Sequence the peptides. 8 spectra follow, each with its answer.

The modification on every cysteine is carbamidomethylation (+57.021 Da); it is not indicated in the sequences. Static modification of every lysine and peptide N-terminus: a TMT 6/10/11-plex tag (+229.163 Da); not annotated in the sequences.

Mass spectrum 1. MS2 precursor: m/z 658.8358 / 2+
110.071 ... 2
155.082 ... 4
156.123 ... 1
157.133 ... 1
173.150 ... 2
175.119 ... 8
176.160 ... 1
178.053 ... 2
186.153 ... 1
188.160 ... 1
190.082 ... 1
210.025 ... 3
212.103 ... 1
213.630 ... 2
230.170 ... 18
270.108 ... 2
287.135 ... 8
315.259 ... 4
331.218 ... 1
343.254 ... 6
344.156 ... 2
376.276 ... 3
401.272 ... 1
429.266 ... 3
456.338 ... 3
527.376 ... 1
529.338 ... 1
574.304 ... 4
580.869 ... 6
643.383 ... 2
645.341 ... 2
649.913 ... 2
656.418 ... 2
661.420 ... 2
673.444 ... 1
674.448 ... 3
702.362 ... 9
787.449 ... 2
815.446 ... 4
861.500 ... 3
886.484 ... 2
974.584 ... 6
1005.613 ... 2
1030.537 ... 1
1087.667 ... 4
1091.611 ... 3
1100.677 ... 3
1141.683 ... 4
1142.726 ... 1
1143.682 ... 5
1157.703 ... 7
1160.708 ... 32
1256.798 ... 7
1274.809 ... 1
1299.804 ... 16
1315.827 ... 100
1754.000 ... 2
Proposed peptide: TQDAGIASGPGN (prob. 90%)
Mods: only the fixed ones
Chemical formula: C51[13C]4H90N15[15N]O21
Taxon: Homo sapiens
Stretches of unproven order: Q2-D3, G11-N12
Peaks accounted for:
y2: 190.082
y3: 287.135
y4: 344.156
b1: 331.218
b3: 574.304
b4: 645.341
b5: 702.362
b6: 815.446
b7: 886.484
b9: 1030.537
y3-NH3: 270.108
a6: 787.449
intact tag: 230.170

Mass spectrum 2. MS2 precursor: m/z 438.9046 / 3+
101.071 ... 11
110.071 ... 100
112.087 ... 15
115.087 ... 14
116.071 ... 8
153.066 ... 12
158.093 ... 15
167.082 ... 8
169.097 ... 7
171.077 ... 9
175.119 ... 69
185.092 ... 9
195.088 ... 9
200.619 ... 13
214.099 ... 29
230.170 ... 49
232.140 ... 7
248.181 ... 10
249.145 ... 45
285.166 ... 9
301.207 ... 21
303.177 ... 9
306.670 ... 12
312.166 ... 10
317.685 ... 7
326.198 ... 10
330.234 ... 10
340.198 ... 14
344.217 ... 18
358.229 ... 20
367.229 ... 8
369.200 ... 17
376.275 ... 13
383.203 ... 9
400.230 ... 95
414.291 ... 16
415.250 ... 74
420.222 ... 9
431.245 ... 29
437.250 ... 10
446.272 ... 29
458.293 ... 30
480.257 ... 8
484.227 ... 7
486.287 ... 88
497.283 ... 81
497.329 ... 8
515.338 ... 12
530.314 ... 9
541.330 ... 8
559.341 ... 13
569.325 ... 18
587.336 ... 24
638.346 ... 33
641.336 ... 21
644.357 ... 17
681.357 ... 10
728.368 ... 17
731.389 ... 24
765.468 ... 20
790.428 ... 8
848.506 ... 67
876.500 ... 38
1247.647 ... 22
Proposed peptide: GAGATSGSPPAGR (prob. 99%)
Mods: only the fixed ones
Chemical formula: C51[13C]4H92N17[15N]O19
Taxon: Homo sapiens
Stretches of unproven order: G1-A2
Peaks accounted for:
y1: 175.119
y2: 232.140
y3: 303.177
y4: 400.230
y4++: 200.619
y5: 497.283
y5++: 249.145
y7: 641.336
y8: 728.368
b2: 358.229
b3: 415.250
b4: 486.287
b5: 587.336
b7: 731.389
y1-NH3: 158.093
y3-H2O: 285.166
y4-NH3: 383.203
y5-NH3: 480.257
y7-H2O++: 312.166
b5-H2O: 569.325
a2: 330.234
a4: 458.293
a5: 559.341
int SP-H2O: 167.082
int PA: 169.097
int SP: 185.092
imm. R-NH3: 112.087
intact tag: 230.170

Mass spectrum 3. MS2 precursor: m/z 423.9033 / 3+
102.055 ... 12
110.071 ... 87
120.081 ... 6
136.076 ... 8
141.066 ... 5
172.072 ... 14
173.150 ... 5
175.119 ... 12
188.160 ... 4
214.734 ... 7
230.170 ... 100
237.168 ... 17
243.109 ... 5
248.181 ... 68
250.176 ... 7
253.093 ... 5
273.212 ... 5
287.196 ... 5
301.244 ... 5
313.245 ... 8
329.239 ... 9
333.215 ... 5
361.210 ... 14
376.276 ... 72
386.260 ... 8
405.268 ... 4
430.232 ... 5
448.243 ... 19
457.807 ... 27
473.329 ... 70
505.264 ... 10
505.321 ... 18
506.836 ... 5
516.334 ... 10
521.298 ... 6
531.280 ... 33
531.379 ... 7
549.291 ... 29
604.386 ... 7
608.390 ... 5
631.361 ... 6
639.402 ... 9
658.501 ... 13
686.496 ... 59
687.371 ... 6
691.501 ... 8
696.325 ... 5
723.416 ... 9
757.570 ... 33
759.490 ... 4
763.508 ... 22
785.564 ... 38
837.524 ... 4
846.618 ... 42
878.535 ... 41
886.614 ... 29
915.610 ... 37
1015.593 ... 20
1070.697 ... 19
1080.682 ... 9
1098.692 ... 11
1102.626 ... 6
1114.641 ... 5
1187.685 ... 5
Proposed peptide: MSTM(ox)TPK (prob. 99%)
Mods: oxidation on M4
Chemical formula: C48[13C]8H98N10[15N]2O16S2
Taxon: Homo sapiens
Stretches of unproven order: none
Peaks accounted for:
y1: 376.276
y2: 473.329
y2++: 237.168
b1: 361.210
b2: 448.243
b3: 549.291
b4: 696.325
b2-H2O: 430.232
b3-H2O: 531.280
a1: 333.215
a3: 521.298
intact tag: 230.170

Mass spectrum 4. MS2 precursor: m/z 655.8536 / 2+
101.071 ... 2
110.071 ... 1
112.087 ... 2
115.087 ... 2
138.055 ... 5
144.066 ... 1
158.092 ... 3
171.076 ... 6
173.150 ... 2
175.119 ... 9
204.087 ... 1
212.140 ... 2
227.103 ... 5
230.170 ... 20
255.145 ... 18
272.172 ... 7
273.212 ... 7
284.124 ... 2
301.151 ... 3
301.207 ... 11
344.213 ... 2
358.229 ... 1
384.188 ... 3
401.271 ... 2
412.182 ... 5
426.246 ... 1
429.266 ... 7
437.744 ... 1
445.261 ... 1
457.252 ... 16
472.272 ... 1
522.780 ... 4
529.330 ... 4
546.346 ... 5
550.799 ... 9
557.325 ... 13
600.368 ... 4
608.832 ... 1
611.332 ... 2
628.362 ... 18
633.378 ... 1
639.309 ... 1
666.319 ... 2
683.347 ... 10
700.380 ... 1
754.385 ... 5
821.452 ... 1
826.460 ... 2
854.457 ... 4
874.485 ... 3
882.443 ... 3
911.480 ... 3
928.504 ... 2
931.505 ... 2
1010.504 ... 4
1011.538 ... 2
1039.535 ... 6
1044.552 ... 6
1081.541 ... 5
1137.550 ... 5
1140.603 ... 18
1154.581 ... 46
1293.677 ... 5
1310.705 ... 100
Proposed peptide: AQQAPEGQPR (prob. 99%)
Mods: only the fixed ones
Chemical formula: C52[13C]4H92N17[15N]O18
Taxon: Homo sapiens
Stretches of unproven order: P5-E6
Peaks accounted for:
y1: 175.119
y2: 272.172
y4: 457.252
y6: 683.347
y7: 754.385
y8: 882.443
y9: 1010.504
b1: 301.207
b2: 429.266
b3: 557.325
b4: 628.362
b6: 854.457
b7: 911.480
b8: 1039.535
y1-NH3: 158.092
y2-NH3: 255.145
y6-NH3: 666.319
b4-NH3: 611.332
a1: 273.212
a2: 401.271
a3: 529.330
a4: 600.368
a6: 826.460
a8: 1011.538
precursor: 1310.705
int PEG: 284.124
int PEGQ: 412.182
imm. Q: 101.071
imm. R-NH3: 112.087
intact tag: 230.170

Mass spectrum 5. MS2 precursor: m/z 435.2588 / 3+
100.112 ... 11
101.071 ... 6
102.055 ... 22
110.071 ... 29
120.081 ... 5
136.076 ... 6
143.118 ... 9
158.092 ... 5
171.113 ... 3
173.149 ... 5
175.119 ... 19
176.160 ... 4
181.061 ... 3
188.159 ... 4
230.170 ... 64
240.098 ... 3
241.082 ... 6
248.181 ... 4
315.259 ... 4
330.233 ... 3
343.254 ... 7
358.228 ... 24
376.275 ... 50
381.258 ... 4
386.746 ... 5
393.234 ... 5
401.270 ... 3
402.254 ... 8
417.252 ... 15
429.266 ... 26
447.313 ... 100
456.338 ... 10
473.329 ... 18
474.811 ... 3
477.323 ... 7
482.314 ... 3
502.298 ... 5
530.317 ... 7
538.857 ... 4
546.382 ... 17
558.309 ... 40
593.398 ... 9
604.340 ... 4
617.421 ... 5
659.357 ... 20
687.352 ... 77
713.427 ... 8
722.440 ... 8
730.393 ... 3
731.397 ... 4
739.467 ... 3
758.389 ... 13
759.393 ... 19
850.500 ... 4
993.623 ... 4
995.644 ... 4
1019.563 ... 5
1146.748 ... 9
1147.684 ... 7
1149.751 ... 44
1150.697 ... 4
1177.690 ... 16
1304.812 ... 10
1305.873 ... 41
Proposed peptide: QAEEAVAK (prob. 99%)
Mods: only the fixed ones
Chemical formula: C51[13C]8H100N12[15N]2O18
Taxon: Homo sapiens
Stretches of unproven order: none
Peaks accounted for:
y1: 376.275
y2: 447.313
y3: 546.382
y4: 617.421
b1: 358.228
b2: 429.266
b3: 558.309
b4: 687.352
b5: 758.389
a1: 330.233
a2: 401.270
a3: 530.317
a4: 659.357
a5: 730.393
int AV-CO: 143.118
int AV: 171.113
imm. Q: 101.071
imm. E: 102.055
intact tag: 230.170

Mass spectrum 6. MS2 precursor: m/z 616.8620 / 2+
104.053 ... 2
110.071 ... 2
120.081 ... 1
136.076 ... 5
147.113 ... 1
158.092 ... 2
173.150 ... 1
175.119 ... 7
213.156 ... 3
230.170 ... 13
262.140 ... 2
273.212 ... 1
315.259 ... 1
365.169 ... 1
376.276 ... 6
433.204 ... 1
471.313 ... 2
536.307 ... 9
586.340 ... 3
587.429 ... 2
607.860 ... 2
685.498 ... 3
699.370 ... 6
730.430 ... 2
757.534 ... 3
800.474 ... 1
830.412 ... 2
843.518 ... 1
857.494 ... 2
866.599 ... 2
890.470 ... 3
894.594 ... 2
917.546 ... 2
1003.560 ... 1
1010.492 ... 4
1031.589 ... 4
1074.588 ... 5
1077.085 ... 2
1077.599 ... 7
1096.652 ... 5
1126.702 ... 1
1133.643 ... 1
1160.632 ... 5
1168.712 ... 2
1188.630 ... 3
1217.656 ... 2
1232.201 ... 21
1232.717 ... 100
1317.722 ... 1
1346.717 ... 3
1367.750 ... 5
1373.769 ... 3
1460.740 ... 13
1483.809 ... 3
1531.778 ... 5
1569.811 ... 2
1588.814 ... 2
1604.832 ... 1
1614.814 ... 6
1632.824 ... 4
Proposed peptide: LQATSISQR (prob. 90%)
Mods: only the fixed ones
Chemical formula: C49[13C]4H94N15[15N]O17
Taxon: Homo sapiens
Stretches of unproven order: A3-S5, S7-Q8
Peaks accounted for:
y1: 175.119
y8: 890.470
b2: 471.313
b5: 730.430
b6: 843.518
y1-NH3: 158.092
a1: 315.259
precursor-H2O++: 607.860
precursor: 1232.717
intact tag: 230.170

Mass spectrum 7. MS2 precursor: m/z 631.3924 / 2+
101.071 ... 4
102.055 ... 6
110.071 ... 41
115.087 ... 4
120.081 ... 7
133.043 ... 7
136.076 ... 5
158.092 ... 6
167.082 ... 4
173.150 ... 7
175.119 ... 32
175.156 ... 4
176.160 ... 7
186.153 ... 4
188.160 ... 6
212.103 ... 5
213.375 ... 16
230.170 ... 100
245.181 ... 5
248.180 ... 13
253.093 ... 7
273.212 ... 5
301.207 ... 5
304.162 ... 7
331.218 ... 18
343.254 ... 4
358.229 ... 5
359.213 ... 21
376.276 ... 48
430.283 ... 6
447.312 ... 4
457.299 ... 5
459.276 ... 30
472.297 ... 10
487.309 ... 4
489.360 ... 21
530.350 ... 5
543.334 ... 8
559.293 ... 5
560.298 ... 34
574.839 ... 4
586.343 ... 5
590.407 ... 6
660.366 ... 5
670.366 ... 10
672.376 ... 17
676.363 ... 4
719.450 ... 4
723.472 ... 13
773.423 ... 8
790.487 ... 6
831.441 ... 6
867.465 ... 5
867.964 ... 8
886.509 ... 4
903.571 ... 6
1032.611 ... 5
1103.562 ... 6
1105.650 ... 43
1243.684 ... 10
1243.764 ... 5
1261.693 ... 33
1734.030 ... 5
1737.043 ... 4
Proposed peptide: ELAETIK (prob. 99%)
Mods: only the fixed ones
Chemical formula: C51[13C]8H102N10[15N]2O17
Taxon: Homo sapiens
Stretches of unproven order: none
Peaks accounted for:
y1: 376.276
y2: 489.360
y3: 590.407
y4: 719.450
y5: 790.487
y6: 903.571
b1: 359.213
b2: 472.297
b3: 543.334
b4: 672.376
b5: 773.423
b6: 886.509
a1: 331.218
imm. E: 102.055
intact tag: 230.170

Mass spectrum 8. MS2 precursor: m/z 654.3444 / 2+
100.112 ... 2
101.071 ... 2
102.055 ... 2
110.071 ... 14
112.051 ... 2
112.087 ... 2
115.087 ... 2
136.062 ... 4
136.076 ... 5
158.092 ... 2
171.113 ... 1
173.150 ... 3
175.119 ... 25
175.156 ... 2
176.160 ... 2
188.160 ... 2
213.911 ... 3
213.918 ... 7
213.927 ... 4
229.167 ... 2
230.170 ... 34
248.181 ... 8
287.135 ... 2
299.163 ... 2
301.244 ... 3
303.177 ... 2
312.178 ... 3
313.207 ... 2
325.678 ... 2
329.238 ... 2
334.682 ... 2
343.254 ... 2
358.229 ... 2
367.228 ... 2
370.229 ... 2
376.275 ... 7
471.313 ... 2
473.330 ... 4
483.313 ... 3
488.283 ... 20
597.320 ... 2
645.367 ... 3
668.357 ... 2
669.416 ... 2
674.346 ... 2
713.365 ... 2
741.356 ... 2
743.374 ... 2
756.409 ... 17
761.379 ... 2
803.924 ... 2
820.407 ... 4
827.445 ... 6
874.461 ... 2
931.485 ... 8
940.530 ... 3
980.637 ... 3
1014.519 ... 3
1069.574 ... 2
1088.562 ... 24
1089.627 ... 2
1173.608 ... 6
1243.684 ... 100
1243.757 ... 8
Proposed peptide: M(ox)GLSADALER (prob. 99%)
Mods: oxidation on M1
Chemical formula: C51[13C]4H95N14[15N]O19S
Taxon: Homo sapiens
Stretches of unproven order: A5-D6, A7-E9
Peaks accounted for:
y1: 175.119
y4: 488.283
y6: 674.346
y7: 761.379
y8: 874.461
y9: 931.485
b6: 820.407
y1-NH3: 158.092
y2-NH3: 287.135
y7-H2O: 743.374
b2-CH4SO: 370.229
b3-CH4SO: 483.313
b6-CH4SO: 756.409
b7-CH4SO: 827.445
b8-CH4SO: 940.530
b9-CH4SO: 1069.574
imm. E: 102.055
imm. R-NH3: 112.087
intact tag: 230.170

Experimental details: The material is from Homo sapiens. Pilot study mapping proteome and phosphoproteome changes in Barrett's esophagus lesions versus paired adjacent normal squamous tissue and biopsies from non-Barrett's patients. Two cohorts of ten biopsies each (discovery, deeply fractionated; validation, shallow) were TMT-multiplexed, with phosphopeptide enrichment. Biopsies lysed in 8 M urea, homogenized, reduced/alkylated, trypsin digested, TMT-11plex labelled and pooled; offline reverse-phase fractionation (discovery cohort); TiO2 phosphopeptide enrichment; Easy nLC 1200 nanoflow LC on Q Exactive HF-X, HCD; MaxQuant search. The proteins had been digested by trypsin. Acquired on Q Exactive HF-X. Processing: isotope clusters collapsed and converted to charge 1; other peaks left as measured.